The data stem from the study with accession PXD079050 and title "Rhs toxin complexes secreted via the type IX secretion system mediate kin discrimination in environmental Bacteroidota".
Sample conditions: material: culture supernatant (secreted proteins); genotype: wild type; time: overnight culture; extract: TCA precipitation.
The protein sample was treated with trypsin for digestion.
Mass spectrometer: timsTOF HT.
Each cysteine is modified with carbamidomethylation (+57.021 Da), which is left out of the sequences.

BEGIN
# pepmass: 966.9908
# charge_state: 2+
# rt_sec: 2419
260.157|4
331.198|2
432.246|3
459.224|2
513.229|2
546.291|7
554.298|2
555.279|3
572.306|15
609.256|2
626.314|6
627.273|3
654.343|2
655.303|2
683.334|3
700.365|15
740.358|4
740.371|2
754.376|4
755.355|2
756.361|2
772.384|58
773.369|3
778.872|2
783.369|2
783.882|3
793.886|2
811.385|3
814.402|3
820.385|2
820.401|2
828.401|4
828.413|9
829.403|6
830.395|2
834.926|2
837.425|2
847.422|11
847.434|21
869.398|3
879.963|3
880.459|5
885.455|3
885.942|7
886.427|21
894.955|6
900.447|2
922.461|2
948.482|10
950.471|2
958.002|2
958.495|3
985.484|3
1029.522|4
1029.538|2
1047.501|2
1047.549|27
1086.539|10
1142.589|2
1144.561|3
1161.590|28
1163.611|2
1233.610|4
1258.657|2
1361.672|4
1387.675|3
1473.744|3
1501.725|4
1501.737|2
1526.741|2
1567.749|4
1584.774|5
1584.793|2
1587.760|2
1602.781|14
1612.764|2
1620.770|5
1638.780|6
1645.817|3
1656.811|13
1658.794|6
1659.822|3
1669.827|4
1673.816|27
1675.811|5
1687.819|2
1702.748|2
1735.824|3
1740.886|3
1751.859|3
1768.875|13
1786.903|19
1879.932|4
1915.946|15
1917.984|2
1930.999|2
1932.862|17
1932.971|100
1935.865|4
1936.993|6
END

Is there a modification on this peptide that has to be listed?
No reportable modification.

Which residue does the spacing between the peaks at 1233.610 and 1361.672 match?
It works out to 128.062, which fits glutamine (Q) (residue mass 128.059).

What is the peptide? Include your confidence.
1) SKENIQFTVNPENTALQ (99%)

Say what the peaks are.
{"260.157": "y2 +LQ", "331.198": "y3 +A", "432.246": "y4 +T", "546.291": "y5 +N", "772.384": "y7 +PE", "886.427": "y8 +N", "1086.539": "y10 +TV", "1233.610": "y11 +F", "1361.672": "y12 +Q", "459.224": "b4", "572.306": "b5 +I", "700.365": "b6 +Q", "847.434": "b7 +F", "948.482": "b8 +T", "1047.549": "b9 +V", "1161.590": "b10 +N", "1258.657": "b11 +P", "1387.675": "b12 +E", "1501.725": "b13 +N", "1602.781": "b14 +T", "1673.816": "b15 +A", "1786.903": "b16 +L", "754.376": "y7-H2O", "755.355": "y7-NH3", "869.398": "y8-NH3", "554.298": "b5-H2O", "555.279": "b5-NH3", "683.334": "b6-NH3", "1029.538": "b9-H2O", "1144.561": "b10-NH3", "1584.774": "b14-H2O", "828.401": "b15-H2O++", "1768.875": "b16-H2O", "1473.744": "a13", "1645.817": "a15", "1932.971": "precursor", "513.229": "internal PENTA", "626.314": "internal PENTAL"}